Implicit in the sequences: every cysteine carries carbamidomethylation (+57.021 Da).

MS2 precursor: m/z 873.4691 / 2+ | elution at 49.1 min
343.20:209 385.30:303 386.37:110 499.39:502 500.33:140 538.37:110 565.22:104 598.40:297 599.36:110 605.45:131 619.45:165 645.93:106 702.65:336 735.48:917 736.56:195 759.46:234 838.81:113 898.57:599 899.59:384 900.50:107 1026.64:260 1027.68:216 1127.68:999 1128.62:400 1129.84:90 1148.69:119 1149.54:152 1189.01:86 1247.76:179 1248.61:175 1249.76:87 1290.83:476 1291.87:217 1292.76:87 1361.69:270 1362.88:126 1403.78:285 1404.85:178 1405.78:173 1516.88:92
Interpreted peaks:
385.30 → y3 +PLR
499.39 → y4 +N
598.40 → y5 +V
735.48 → y6 +H
898.57 → y7 +Y
1026.64 → y8 +Q
1127.68 → y9 +T
1290.83 → y10 +Y
645.93 → y10^2+
1403.78 → y11 +L
702.65 → y11^2+
1516.88 → y12 +I
343.20 → b3 +TQI
619.45 → b5 +LY
1148.69 → b9
1247.76 → b10 +V
1361.69 → b11 +N
386.37 → y3 isotope
500.33 → y4 isotope
599.36 → y5 isotope
736.56 → y6 isotope
899.59 → y7 isotope
1027.68 → y8 isotope
1128.62 → y9 isotope
1248.61 → b10 isotope
1291.87 → y10 isotope
1362.88 → b11 isotope
1404.85 → y11 isotope
Peptide matches:
  TQILYTQYHVNPLR 99%
Chemical formula: C80H124N22O22
Mass error: -1.4 ppm
Matched intensity: 85%
Cleavages seen: 10 of 13
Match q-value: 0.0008

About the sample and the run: Material from Sus scrofa domesticus was analysed. The sample: strain: Pietrain; material: ejaculated spermatozoa; health: mature fertile; fraction: gel band 16; extract: SDS extraction, SDS-PAGE in-gel tryptic digest. Cleavage enzyme: trypsin. Spectra were recorded on LTQ Orbitrap Velos using CID fragmentation. Fragments were measured at unit resolution, so match them within 0.5 m/z.